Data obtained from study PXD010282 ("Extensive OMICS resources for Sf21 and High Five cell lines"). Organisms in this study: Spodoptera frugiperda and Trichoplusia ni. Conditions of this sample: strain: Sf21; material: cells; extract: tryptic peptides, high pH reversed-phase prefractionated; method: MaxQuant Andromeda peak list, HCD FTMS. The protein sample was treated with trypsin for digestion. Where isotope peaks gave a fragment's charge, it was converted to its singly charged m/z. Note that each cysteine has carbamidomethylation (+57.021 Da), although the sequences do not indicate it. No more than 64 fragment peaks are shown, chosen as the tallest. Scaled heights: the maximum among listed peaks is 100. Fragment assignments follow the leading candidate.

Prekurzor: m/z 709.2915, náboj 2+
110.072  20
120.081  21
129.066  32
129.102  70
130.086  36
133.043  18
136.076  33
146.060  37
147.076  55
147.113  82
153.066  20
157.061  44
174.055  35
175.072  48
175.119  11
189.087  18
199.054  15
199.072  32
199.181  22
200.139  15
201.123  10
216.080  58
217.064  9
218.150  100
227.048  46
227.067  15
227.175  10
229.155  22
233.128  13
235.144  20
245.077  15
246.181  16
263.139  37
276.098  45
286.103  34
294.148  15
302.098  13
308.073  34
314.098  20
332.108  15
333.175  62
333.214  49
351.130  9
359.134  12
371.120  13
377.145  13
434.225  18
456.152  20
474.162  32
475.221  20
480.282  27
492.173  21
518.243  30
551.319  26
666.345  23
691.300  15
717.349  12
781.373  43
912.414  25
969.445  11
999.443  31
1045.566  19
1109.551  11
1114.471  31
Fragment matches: 147.11 is y1+; 129.10 is y1-H2O+; 147.08 is a2+; 333.21 is y3+; 175.07 is b2+; 157.06 is b2-H2O+; 781.37 is y7+; 130.09 is y1-NH3+; 286.10 is b3-H2O+; 999.44 is y9+; 1114.47 is y10+; 480.28 is y4+; 551.32 is y5+; 912.41 is y8+; 666.35 is y6+; 229.16 is y2-NH3+; 120.08 is immonium F; 314.10 is int SED-H2O; 246.18 is y2+; 332.11 is int SED; 302.10 is int DDA
Top candidate: SSEDSMDDAFSVK
Match probability: 0.99
Mods: none; Monoisotopic mass: 1416.5715 Da; Backbone bonds with an ion: 11 of 12; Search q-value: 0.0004; Measured neutral mass: 1416.568 Da; Residues the ladder does not order: none